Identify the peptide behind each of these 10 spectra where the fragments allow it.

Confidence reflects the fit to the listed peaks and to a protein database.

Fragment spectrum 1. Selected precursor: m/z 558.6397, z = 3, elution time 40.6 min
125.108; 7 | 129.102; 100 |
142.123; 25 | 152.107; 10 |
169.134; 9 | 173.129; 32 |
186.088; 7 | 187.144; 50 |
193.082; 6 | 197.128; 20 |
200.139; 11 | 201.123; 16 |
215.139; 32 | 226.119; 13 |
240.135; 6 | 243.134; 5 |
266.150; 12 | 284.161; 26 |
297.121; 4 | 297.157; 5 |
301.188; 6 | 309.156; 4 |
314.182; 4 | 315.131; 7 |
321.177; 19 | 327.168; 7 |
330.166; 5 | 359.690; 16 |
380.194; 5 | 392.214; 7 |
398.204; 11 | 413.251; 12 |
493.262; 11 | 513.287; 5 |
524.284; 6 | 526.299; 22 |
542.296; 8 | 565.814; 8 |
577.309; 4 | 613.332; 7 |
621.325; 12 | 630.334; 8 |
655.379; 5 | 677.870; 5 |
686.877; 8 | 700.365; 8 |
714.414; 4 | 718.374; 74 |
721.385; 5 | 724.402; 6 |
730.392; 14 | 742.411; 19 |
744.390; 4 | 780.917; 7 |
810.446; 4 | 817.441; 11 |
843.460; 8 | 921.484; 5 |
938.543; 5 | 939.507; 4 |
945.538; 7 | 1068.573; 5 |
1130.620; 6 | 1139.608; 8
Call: LTSLEGQKVPQTAKSS (0.99)
Modified residues: none
Explained intensity: 66%
Labelled peaks: 193.082: y2 | 321.177: y3 | 392.214: y4 | 493.262: y5 | 621.325: y6 | 718.374: y7 | 359.690: y7(2+) | 817.441: y8 | 945.538: y9 | 1130.620: y11 | 565.814: y11(2+) | 630.334: y12(2+) | 686.877: y13(2+) | 730.392: y14(2+) | 780.917: y15(2+) | 215.139: b2 | 700.365: y7-H2O | 677.870: y13-H2O(2+) | 721.385: y14-H2O(2+) | 197.128: b2-H2O | 284.161: b3-H2O | 939.507: b9-NH3 | 187.144: a2 | 173.129: SL-CO internal | 186.088: GQ internal | 200.139: AK internal | 201.123: SL internal | 226.119: PQ internal | 243.134: LE internal | 297.121: EGQ-H2O internal | 301.188: TAK internal | 309.156: PQT-H2O internal | 314.182: GQK internal | 315.131: EGQ internal | 327.168: PQT internal | 330.166: SLE internal | 398.204: PQTA internal | 413.251: GQKV internal | 526.299: PQTAK internal | 613.332: PQTAKS internal

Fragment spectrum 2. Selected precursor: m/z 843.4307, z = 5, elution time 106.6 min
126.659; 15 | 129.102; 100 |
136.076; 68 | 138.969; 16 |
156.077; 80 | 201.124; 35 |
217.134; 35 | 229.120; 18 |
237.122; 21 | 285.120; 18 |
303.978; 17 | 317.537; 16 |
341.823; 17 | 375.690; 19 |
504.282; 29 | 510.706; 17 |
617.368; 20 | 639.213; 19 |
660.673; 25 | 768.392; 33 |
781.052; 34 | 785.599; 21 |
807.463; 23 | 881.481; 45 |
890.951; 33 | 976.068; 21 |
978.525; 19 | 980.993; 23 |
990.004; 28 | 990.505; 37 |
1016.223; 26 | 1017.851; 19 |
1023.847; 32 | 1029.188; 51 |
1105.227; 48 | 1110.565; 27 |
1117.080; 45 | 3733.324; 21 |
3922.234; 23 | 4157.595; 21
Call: DLKFITYPFPSTRFIQYN[Deamidated]PTSLEKNYRYEVLTEH as its M+2 isotope (0.70); or DLKFITYPFPSTRFIQ[Deamidated]YNPTSLEKNYRYEVLTEH as its M+2 isotope (0.15); or DLKFITYPFPSTRFIQYNPTSLEKNYRYEVLTEH as its M+3 isotope (0.05)
Deamidation and a 13C precursor both add about 1 Da.
Labelled peaks for the first candidate: 156.077: y1 | 285.120: y2 | 890.951: y14(2+) | 990.004: y16(2+) | 229.120: b2 | 504.282: b4 | 617.368: b5 | 881.481: b7 | 978.525: b8 | 1117.080: b18(2+) | 980.993: y16-H2O(2+) | 201.124: a2 | 136.076: immonium Y | 990.505: y16(2+) M+1

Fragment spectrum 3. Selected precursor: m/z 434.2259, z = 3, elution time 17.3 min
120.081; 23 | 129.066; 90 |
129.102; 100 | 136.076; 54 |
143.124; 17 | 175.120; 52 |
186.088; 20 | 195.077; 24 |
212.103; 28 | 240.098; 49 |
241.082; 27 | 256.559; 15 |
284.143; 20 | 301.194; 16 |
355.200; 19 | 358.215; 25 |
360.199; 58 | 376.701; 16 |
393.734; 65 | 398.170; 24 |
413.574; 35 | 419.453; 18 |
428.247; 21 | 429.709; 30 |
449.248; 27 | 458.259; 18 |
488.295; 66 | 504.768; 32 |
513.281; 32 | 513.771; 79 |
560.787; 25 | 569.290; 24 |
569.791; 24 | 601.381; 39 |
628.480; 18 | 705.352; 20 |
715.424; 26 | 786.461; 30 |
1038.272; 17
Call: EQQEANIKANR (0.99)
Modified residues: none
Explained intensity: 47%
Labelled peaks: 175.120: y1 | 360.199: y3 | 488.295: y4 | 601.381: y5 | 301.194: y5(2+) | 715.424: y6 | 358.215: y6(2+) | 786.461: y7 | 393.734: y7(2+) | 458.259: y8(2+) | 449.248: y8-H2O(2+) | 513.281: y9-H2O(2+) | 513.771: y9-NH3(2+) | 240.098: b2-H2O | 241.082: b2-NH3 | 186.088: AN internal

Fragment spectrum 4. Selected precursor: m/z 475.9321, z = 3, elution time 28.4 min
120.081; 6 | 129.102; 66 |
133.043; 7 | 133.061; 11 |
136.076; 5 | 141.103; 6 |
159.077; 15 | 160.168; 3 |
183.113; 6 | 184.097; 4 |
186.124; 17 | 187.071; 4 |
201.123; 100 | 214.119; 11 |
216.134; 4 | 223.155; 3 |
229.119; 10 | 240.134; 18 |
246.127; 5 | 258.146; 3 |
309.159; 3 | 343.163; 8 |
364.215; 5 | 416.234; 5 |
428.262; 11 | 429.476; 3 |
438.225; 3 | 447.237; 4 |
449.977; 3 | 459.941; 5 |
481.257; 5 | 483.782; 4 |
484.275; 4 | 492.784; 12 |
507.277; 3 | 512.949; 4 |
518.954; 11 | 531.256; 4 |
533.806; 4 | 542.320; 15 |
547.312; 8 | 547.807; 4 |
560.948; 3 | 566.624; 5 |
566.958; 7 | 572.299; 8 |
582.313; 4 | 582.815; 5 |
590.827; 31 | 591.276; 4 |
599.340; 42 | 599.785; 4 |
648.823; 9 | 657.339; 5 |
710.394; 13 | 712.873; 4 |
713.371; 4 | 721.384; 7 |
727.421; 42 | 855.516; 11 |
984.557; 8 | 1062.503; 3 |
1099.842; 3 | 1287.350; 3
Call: DLNVEKPNKRVN (0.99)
Modified residues: none
Explained intensity: 55%
Labelled peaks: 133.061: y1 | 727.421: y6 | 364.215: y6(2+) | 855.516: y7 | 428.262: y7(2+) | 984.557: y8 | 492.784: y8(2+) | 542.320: y9(2+) | 599.340: y10(2+) | 229.119: b2 | 343.163: b3 | 214.119: y2-H2O | 710.394: y6-NH3 | 483.782: y8-H2O(2+) | 484.275: y8-NH3(2+) | 533.806: y9-NH3(2+) | 590.827: y10-NH3(2+) | 201.123: a2 | 240.134: EK-H2O internal | 258.146: EK internal

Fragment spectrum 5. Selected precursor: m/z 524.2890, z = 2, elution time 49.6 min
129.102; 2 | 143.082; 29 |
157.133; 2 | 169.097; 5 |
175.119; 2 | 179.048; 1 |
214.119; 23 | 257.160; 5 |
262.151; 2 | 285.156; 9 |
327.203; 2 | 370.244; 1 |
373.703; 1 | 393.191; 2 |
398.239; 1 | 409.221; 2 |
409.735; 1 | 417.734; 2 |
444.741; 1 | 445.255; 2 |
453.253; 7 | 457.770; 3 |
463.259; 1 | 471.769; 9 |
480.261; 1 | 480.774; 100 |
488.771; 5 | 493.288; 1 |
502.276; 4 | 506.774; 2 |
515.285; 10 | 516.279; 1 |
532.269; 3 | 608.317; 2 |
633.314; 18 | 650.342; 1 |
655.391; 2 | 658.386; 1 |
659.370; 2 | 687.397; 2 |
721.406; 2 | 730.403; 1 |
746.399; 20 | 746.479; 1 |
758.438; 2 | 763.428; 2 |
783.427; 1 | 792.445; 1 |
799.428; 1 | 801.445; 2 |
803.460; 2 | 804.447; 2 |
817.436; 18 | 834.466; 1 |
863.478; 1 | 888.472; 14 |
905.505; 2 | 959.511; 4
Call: AAAALTRMRS (0.99)
Modified residues: none
Explained intensity: 57%
Labelled peaks: 262.151: y2 | 393.191: y3 | 650.342: y5 | 763.428: y6 | 834.466: y7 | 417.734: y7(2+) | 905.505: y8 | 453.253: y8(2+) | 488.771: y9(2+) | 143.082: b2 | 214.119: b3 | 285.156: b4 | 398.239: b5 | 655.391: b7 | 471.769: b9(2+) | 532.269: y4-NH3 | 633.314: y5-NH3 | 746.399: y6-NH3 | 373.703: y6-NH3(2+) | 817.436: y7-NH3 | 409.221: y7-NH3(2+) | 888.472: y8-NH3 | 444.741: y8-NH3(2+) | 959.511: y9-NH3 | 480.261: y9-NH3(2+) | 463.259: b9-NH3(2+) | 257.160: a4 | 370.244: a5 | 515.285: prec-H2O(2+) | 327.203: AAAL internal

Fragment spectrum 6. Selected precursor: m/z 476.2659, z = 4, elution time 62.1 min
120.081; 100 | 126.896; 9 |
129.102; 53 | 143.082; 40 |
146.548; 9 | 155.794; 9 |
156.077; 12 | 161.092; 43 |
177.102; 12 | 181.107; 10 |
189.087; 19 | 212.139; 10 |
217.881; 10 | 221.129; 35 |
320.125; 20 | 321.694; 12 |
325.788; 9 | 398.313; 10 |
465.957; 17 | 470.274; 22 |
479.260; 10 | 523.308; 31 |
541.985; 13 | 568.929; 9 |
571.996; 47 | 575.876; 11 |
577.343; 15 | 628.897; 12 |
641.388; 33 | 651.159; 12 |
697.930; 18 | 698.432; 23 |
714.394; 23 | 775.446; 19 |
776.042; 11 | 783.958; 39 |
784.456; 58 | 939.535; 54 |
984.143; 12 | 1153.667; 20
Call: STFGDIKTLPKKRTYF (0.90)
Modified residues: none
Explained intensity: 59%
Labelled peaks: 714.394: y5 | 939.535: y7 | 470.274: y7(2+) | 1153.667: y9 | 577.343: y9(2+) | 641.388: y10(2+) | 697.930: y11(2+) | 783.958: y13(2+) | 571.996: y14(3+) | 189.087: b2 | 775.446: y13-NH3(2+) | 161.092: a2 | 320.125: FGD internal | 120.081: immonium F | 698.432: y11(2+) M+1 | 784.456: y13(2+) M+1

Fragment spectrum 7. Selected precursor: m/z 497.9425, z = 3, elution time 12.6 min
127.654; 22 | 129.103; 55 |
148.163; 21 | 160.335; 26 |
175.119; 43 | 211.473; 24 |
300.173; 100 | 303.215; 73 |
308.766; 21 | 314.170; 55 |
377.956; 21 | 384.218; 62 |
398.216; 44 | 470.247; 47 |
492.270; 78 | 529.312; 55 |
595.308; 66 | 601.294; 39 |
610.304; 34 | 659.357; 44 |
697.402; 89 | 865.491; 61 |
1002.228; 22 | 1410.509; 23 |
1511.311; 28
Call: DQARRAPEPPAKR (0.90)
Modified residues: none
Explained intensity: 51%
Labelled peaks: 175.119: y1 | 303.215: y2 | 697.402: y6 | 865.491: y8 | 314.170: b5(2+) | 398.216: b7(2+) | 595.308: b11(2+) | 659.357: b12(2+) | 610.304: b5-NH3 | 492.270: prec-NH3(3+)

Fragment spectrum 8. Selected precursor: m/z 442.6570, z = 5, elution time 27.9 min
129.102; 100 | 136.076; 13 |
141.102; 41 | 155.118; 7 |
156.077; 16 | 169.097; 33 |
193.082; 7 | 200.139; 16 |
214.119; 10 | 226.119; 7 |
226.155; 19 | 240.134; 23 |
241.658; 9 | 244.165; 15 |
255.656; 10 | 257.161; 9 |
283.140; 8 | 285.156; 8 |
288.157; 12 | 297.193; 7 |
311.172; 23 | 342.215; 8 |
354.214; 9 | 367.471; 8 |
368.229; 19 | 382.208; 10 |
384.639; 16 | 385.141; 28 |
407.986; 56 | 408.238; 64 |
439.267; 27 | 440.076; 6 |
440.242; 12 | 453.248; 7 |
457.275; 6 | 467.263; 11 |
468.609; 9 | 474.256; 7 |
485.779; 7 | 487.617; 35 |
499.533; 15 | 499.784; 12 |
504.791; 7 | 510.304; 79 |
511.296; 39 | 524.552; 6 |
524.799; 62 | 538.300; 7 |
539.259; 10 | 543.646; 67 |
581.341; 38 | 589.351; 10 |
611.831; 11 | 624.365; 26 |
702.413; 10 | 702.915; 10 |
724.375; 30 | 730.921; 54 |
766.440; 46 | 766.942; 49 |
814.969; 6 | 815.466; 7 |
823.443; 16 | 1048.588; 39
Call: AAKPAAAPAGGVAKPKVGKSRNY (0.99)
Modified residues: none
Explained intensity: 66%
Labelled peaks: 539.259: y4 | 724.375: y6 | 823.443: y7 | 1048.588: y9 | 524.799: y9(2+) | 624.365: y11(2+) | 702.413: y13(2+) | 468.609: y13(3+) | 730.921: y14(2+) | 487.617: y14(3+) | 766.440: y15(2+) | 511.296: y15(3+) | 814.969: y16(2+) | 543.646: y16(3+) | 368.229: b4 | 439.267: b5 | 510.304: b6 | 255.656: b6(2+) | 581.341: b7 | 467.263: y8-H2O(2+) | 141.102: PA-CO internal | 169.097: PA internal | 200.139: AK internal | 214.119: AAA internal | 226.119: PAG internal | 226.155: KP internal | 240.134: PAA internal | 283.140: PAGG internal | 285.156: AGGV internal | 297.193: AKP internal | 311.172: PAAA internal | 382.208: PAGGV internal | 453.248: PAGGVA internal | 136.076: immonium Y | 702.915: y13(2+) M+1 | 766.942: y15(2+) M+1 | 815.466: y16(2+) M+1

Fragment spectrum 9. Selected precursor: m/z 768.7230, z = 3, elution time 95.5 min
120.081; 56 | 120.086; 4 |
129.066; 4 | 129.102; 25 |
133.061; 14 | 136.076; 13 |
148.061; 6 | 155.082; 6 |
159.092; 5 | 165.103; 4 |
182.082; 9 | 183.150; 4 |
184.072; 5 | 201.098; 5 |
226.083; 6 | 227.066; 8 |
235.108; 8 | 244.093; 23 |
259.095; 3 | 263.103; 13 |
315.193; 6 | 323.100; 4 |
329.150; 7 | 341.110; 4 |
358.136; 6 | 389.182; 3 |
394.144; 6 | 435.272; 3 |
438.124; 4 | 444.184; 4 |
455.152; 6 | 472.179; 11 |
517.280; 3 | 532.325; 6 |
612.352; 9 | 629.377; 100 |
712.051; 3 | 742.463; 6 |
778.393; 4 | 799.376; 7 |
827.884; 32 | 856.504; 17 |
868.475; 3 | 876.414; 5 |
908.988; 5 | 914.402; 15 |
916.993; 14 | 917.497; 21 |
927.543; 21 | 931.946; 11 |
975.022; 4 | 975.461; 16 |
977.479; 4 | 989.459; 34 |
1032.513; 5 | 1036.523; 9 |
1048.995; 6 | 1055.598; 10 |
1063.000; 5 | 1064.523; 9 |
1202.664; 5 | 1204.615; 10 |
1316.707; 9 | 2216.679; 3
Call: DQNNPGFSKNFQANIPPRFL (0.99)
Modified residues: none
Explained intensity: 54%
Labelled peaks: 435.272: y3 | 532.325: y4 | 629.377: y5 | 315.193: y5(2+) | 742.463: y6 | 856.504: y7 | 927.543: y8 | 1055.598: y9 | 1202.664: y10 | 1316.707: y11 | 868.475: y15(2+) | 916.993: y16(2+) | 244.093: b2 | 358.136: b3 | 472.179: b4 | 612.352: y5-NH3 | 226.083: b2-H2O | 227.066: b2-NH3 | 341.110: b3-NH3 | 455.152: b4-NH3 | 444.184: a4 | 155.082: PG internal | 235.108: FS internal | 389.182: PGFS internal | 517.280: PGFSK internal | 120.081: immonium F | 917.497: y16(2+) M+1

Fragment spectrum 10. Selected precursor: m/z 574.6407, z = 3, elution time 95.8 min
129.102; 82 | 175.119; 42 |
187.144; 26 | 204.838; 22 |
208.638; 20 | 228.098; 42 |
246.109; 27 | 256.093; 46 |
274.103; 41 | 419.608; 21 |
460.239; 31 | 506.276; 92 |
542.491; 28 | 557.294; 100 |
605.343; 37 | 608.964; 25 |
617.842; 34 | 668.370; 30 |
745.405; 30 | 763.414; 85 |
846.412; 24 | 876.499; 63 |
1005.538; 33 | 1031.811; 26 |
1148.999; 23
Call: DGTITTKELGTVMRSL (0.99)
Modified residues: none
Explained intensity: 56%
Labelled peaks: 506.276: y4 | 605.343: y5 | 763.414: y7 | 876.499: y8 | 1005.538: y9 | 617.842: y11(2+) | 668.370: y12(2+) | 274.103: b3 | 846.412: b8 | 745.405: y7-H2O | 256.093: b3-H2O | 246.109: a3 | 460.239: TTKE internal

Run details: Source species: Trichoplusia ni. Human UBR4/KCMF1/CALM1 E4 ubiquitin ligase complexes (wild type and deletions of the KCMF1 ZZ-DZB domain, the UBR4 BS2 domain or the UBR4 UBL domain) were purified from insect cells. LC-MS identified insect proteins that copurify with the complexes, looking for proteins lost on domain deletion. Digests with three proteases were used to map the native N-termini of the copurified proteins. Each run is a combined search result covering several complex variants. The sample: strain: High Five cells; material: purified recombinant human UBR4/KCMF1/CALM1 complex with copurified insect proteins; extract: HisTrap affinity and size-exclusion purification. Peptides were generated by digestion with Asp-N. Peptides were fragmented with HCD and the spectra were recorded on Orbitrap Exploris 480.